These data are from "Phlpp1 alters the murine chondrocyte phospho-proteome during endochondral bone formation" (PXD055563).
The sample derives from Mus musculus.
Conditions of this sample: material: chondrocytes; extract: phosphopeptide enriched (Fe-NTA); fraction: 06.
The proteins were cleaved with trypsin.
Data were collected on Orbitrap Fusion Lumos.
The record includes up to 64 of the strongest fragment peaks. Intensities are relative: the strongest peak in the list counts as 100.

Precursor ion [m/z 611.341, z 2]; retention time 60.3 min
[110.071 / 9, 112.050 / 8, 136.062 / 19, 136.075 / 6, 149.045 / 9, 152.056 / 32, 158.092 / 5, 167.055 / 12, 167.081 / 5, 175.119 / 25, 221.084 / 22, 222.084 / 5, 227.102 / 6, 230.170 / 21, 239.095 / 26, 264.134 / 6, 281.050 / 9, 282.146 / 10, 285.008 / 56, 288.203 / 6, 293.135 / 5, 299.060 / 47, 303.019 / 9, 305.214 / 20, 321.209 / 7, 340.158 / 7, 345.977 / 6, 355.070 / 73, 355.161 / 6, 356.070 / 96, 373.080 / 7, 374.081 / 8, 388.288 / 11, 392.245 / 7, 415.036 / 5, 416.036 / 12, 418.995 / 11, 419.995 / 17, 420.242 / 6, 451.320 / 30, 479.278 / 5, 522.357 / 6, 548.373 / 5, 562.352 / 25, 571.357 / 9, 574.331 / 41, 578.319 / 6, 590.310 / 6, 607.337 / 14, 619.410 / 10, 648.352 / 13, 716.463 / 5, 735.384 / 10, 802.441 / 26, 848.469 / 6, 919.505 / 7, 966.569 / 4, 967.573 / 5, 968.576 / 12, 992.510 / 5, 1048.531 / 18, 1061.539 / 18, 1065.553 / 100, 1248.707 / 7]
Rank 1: (tmtpro)-DIDSLAQR, probability 0.90
Molecular formula: C45[13C]7H89N13[15N]2O18
Monoisotopic mass: 1220.6686 Da
Matched intensity: 16%
Bonds covered: 6 of 7
Precursor neutral mass: 1220.667 Da
Ion assignments:
[110.071 / 9 "none", 112.050 / 8 "none", 136.062 / 19 "none", 136.075 / 6 "none", 149.045 / 9 "none", 152.056 / 32 "none", 158.092 / 5 "y1-NH3", 167.055 / 12 "none", 167.081 / 5 "none", 175.119 / 25 "y1", 221.084 / 22 "none", 222.084 / 5 "none", 227.102 / 6 "none", 230.170 / 21 "none", 239.095 / 26 "none", 264.134 / 6 "none", 281.050 / 9 "none", 282.146 / 10 "none", 285.008 / 56 "none", 288.203 / 6 "none", 293.135 / 5 "none", 299.060 / 47 "none", 303.019 / 9 "none", 305.214 / 20 "cleaved tag", 321.209 / 7 "none", 340.158 / 7 "none", 345.977 / 6 "none", 355.070 / 73 "none", 355.161 / 6 "none", 356.070 / 96 "none", 373.080 / 7 "none", 374.081 / 8 "none", 388.288 / 11 "none", 392.245 / 7 "a1", 415.036 / 5 "none", 416.036 / 12 "none", 418.995 / 11 "none", 419.995 / 17 "none", 420.242 / 6 "b1", 451.320 / 30 "none", 479.278 / 5 "none", 522.357 / 6 "none", 548.373 / 5 "none", 562.352 / 25 "none", 571.357 / 9 "none", 574.331 / 41 "y5", 578.319 / 6 "none", 590.310 / 6 "none", 607.337 / 14 "none", 619.410 / 10 "none", 648.352 / 13 "b3", 716.463 / 5 "none", 735.384 / 10 "b4", 802.441 / 26 "y7", 848.469 / 6 "b5", 919.505 / 7 "b6", 966.569 / 4 "none", 967.573 / 5 "none", 968.576 / 12 "none", 992.510 / 5 "none", 1048.531 / 18 "none", 1061.539 / 18 "none", 1065.553 / 100 "none", 1248.707 / 7 "none"]